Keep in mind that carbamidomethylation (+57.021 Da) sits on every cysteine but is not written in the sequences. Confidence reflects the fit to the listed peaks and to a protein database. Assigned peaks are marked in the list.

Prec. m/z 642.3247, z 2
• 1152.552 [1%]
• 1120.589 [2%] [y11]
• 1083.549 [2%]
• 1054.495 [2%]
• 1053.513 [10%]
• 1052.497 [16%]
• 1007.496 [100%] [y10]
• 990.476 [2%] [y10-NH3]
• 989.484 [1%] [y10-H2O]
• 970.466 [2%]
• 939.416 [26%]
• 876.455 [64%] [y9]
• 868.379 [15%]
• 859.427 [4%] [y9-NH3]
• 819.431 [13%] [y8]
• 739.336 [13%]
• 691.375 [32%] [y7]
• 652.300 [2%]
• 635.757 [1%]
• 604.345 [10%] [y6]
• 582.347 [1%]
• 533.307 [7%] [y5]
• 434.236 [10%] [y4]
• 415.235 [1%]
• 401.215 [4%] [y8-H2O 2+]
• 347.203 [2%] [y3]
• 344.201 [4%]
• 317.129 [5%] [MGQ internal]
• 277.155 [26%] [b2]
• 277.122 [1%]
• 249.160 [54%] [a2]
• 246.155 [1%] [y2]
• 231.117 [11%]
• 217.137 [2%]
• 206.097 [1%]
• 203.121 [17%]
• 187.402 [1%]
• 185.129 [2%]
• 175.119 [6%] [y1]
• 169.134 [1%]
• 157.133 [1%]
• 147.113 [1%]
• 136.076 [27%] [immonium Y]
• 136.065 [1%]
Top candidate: YIMGQSAVSTAR
Estimated probability: 0.99
Could also be: n/a
Theoretical neutral mass: 1282.6340 Da
Error: +0.7 ppm
Intensity explained: 73%
Backbone bonds with an ion: 11 of 11
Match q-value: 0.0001
Measured neutral mass: 1282.635 Da
Stretches of unproven order: none

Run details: The study covers Spodoptera frugiperda and Trichoplusia ni. Sample conditions: strain: High Five; material: cells; extract: tryptic peptides, high pH reversed-phase prefractionated; method: MaxQuant Andromeda peak list, HCD FTMS. For digestion, trypsin was used. Where isotope peaks gave a fragment's charge, it was converted to its singly charged m/z.